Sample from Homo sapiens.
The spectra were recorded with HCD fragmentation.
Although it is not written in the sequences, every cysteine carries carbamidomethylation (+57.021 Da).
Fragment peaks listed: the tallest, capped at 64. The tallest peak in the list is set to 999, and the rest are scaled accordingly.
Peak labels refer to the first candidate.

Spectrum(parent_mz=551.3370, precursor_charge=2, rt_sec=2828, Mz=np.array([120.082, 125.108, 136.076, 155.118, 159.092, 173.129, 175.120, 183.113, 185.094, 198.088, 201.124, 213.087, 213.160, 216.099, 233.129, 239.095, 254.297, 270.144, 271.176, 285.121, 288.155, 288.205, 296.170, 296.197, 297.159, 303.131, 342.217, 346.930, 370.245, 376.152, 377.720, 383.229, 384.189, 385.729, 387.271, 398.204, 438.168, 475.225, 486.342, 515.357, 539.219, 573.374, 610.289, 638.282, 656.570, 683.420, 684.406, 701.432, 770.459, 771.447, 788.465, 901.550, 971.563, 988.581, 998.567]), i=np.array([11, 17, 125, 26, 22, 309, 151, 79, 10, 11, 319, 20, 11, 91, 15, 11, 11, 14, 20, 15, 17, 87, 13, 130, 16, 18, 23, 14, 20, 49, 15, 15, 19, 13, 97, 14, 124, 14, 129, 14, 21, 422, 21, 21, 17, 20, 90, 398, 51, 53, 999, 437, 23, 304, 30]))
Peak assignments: {"175.120": "y1 +R", "288.205": "y2 +L", "387.271": "y3 +V", "486.342": "y4 +V", "573.374": "y5 +S", "701.432": "y6 +Q", "788.465": "y7 +S", "901.550": "y8 +L", "988.581": "y9 +S", "201.124": "b2 +LS", "271.176": "y2-NH3", "370.245": "y3-NH3", "683.420": "y6-H2O", "684.406": "y6-NH3", "342.217": "y6-H2O 2+", "770.459": "y7-H2O", "385.729": "y7-H2O 2+", "971.563": "y9-NH3", "183.113": "b2-H2O", "296.197": "b3-H2O", "383.229": "b4-H2O", "173.129": "a2", "198.088": "internal SQ-H2O", "213.160": "internal VL", "216.099": "internal SQ", "270.144": "internal SLS-H2O", "285.121": "internal SQS-H2O", "288.155": "internal SLS", "303.131": "internal SQS"}
Top hit: LSLSQSVVLR (prob. 0.99)
Modifications: none
Elemental formula: C48H88N14O15
Error: +3.7 ppm
Protein: U6 snRNA phosphodiesterase 1 (USB1, Q9BQ65)
Organism: Homo sapiens
Order not fixed by the main ion series: none